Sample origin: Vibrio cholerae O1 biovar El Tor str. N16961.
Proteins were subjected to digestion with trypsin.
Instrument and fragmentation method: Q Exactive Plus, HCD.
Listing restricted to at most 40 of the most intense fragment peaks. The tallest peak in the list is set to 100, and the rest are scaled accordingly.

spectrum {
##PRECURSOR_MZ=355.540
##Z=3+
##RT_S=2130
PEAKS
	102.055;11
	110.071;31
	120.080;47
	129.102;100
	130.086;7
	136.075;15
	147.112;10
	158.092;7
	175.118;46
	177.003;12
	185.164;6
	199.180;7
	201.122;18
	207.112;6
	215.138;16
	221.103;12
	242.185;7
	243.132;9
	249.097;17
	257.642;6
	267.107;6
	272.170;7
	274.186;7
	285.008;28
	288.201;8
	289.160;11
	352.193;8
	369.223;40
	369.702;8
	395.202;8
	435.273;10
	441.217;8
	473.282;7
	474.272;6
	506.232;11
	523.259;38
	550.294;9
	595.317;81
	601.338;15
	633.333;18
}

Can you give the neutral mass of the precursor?
Multiplying (m/z − 1.00728) by 3 gives a neutral mass of 1063.598 Da.

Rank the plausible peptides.
VELKPEPPR
Estimated confidence: confident, 98%
Other contenders: none

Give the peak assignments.
immonium E at 102.06 | y1-NH3 at 158.09 | y1 at 175.12 | a2 at 201.12 | y2 at 272.17 | y5-H2O++ at 289.16 | y3-NH3 at 352.19 | y3 at 369.22 | y8-H2O++ at 474.27 | y5 at 595.32